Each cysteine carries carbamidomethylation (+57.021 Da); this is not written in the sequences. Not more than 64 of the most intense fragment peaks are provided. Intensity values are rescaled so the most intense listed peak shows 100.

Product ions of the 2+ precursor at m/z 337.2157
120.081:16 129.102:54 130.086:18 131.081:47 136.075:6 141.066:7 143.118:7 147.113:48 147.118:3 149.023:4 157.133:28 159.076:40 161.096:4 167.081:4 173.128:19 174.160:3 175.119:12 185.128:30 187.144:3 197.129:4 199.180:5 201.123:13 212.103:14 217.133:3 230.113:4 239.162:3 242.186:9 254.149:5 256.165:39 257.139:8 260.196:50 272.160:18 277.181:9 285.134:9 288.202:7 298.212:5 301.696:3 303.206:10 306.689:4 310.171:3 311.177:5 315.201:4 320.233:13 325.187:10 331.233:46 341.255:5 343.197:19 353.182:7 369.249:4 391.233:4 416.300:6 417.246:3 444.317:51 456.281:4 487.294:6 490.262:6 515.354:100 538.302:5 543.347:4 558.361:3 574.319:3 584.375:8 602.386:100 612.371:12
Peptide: ASALALK - 98%
Error: -0.3 ppm | Bond coverage: 6 of 6 | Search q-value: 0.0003 | Stretches of unproven order: none
Fragment matches:
129.102  y1-18
130.086  y1-17
131.081  a2
141.066  b2-18
147.113  y1
157.133  AL-28 internal
159.076  b2
185.128  AL internal
212.103  b3-18
230.113  b3
242.186  y2-18
254.149  SAL-18 internal
256.165  ALA internal
260.196  y2
272.160  SAL internal
298.212  LAL internal
301.696  y6^2+
315.201  a4
325.187  b4-18
331.233  y3
343.197  b4
369.249  ALAL internal
444.317  y4
515.354  y5
584.375  y6-18
602.386  y6

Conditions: The sample was sourced from Candida albicans. The sample: strain: SC5314; material: biofilm-derived extracellular vesicles; medium: RPMI 1640 with HEPES; time: 48 h biofilm growth. The sample was digested using trypsin. Spectra from Q Exactive HF.